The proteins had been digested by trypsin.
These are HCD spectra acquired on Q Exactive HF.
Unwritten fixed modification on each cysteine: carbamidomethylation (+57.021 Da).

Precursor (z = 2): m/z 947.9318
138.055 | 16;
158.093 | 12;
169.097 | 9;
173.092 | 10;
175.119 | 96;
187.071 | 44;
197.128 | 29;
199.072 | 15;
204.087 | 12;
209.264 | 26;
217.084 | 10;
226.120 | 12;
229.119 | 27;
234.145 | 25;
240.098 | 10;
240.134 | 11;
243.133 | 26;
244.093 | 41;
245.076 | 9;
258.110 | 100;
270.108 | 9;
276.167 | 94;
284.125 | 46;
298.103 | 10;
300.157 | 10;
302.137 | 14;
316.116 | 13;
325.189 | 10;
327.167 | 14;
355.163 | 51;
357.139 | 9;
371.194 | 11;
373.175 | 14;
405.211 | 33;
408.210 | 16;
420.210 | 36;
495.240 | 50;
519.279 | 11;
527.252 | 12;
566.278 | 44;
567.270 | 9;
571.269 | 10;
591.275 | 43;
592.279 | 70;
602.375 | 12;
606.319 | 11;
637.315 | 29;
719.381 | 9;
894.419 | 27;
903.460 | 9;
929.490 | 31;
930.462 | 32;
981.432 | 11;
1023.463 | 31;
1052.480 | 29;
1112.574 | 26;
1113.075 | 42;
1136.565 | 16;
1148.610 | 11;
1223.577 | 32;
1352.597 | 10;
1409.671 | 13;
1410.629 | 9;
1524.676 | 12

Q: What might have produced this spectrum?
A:
1. AGELDGESLEEQAASSSSK	almost certain

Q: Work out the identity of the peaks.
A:
| m/z | ion |
|---|---|
| 234.145 | y2 |
| 240.098 | b3-H2O |
| 258.110 | b3 |
| 300.157 | internal GEL |
| 371.194 | b4 |
| 408.210 | y4 |
| 495.240 | y5 |
| 566.278 | y6 |
| 637.315 | y7 |
| 894.419 | y9 |
| 1023.463 | y10 |
| 1223.577 | y12 |
| 1524.676 | y15 |

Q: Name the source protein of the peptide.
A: CRIB domain-containing protein (CDC42EP4, A0ABI8AHZ6), residues 57 to 75.

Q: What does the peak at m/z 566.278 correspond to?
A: m/z: 566.278 | Ion: y6 | Description: the last 6 residues (ASSSSK), charge 1+